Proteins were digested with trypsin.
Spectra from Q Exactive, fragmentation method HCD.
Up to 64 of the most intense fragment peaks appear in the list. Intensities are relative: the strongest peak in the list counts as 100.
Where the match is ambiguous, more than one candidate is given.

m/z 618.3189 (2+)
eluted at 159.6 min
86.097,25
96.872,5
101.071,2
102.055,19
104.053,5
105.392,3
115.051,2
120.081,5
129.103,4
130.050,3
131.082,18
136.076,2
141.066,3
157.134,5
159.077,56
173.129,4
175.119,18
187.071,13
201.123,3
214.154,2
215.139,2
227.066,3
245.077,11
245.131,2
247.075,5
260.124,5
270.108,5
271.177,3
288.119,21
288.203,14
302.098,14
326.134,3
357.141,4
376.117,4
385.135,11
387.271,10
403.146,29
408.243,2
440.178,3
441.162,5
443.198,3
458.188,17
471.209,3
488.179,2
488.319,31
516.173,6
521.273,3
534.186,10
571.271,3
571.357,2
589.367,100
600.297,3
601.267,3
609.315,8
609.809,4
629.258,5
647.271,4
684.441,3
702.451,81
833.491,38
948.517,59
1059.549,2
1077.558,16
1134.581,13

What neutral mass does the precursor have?
Neutral mass = 2 × (m/z − 1.00728) = 1234.623 Da.

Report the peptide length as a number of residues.
Residues: 11.

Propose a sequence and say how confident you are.
TGEDMLTTVLR
Est. probability: 0.99
Also possible: none

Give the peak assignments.
589.367 y5
702.451 y6
948.517 y8
159.077 b2
833.491 y7
488.319 y4
403.146 b4
86.097 imm. L/I
288.119 b3
102.055 imm. E
175.119 y1
131.082 a2
1077.558 y9
302.098 internal-GED
288.203 y2
187.071 internal-GE
1134.581 y10
385.135 b4-H2O
245.077 internal-ED
534.186 b5
387.271 y3
609.315 p-H2O²⁺
516.173 b5-H2O
247.075 internal-DM
270.108 b3-H2O
104.053 imm. M
260.124 a3
629.258 b6-H2O
647.271 b6
173.129 internal-TV-CO
376.117 internal-EDM
609.809 p-NH3²⁺
271.177 y2-NH3
141.066 b2-H2O
227.066 internal-ED-H2O
684.441 y6-H2O
201.123 internal-TV
408.243 y7-H2O²⁺
245.131 internal-ML
1059.549 y9-H2O
215.139 internal-LT
571.357 y5-H2O